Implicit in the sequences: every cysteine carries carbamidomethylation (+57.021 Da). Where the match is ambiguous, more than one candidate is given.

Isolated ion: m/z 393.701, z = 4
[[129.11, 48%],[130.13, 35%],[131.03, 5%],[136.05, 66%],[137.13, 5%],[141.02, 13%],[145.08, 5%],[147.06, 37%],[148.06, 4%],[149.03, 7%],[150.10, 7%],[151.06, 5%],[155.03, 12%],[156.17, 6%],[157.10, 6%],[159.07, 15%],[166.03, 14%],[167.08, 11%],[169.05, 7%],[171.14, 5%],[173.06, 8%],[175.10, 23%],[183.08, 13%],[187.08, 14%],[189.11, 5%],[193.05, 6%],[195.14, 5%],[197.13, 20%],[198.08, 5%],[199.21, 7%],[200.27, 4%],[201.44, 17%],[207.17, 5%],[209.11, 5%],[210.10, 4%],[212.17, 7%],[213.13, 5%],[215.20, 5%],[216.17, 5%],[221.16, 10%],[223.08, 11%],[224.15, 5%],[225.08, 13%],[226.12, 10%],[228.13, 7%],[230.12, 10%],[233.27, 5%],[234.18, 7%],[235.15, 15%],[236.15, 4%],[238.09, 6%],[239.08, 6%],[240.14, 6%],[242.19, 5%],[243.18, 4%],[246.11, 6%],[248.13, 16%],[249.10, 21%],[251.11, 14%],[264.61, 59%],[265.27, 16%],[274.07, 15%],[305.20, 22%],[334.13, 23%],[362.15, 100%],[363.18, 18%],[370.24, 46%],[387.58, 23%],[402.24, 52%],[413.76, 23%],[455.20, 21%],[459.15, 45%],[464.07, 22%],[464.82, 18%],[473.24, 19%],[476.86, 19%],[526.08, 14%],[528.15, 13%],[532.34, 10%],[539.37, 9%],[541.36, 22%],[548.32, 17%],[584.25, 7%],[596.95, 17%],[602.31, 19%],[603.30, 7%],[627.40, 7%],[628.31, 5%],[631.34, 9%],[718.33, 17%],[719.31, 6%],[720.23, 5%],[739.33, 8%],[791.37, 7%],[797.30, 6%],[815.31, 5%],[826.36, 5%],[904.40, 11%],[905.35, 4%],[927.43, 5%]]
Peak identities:
147.06: y1 +K
248.13: y2 +T
305.20: y3 +G
402.24: y4 +P
473.24: y5 +A
602.31: y6 +E
739.33: y7 +H
370.24: y7²⁺
826.36: y8 +S
413.76: y8²⁺
927.43: y9 +T
548.32: y11²⁺ +PA
596.95: y12²⁺ +P
129.11: y1-H2O
584.25: y6-H2O
225.08: b2-H2O
362.15: b3-H2O
459.15: b4-H2O
476.86: b9-H2O²⁺
541.36: b10-H2O²⁺
215.20: a2
455.20: y5-H2O or y9-H2O²⁺
363.18: b3-H2O+i
603.30: y6+i
Likeliest peptide: ELHPPATSHEAPGTK
Match confidence: near certain
Could also be: none
Modified residues: none
Molecular formula: C68H106N20O23
Calculated monoisotopic mass: 1570.7740 Da
Matched intensity: 41%
Bonds covered: 11 of 14
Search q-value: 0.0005
Taxon: Homo sapiens

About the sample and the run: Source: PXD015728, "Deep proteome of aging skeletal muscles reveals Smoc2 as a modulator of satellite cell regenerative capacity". The sample is from Homo sapiens. The digesting enzyme was trypsin. Instrument for these spectra: Orbitrap Fusion Lumos. Fragments were measured at unit resolution, so match them within 0.5 m/z.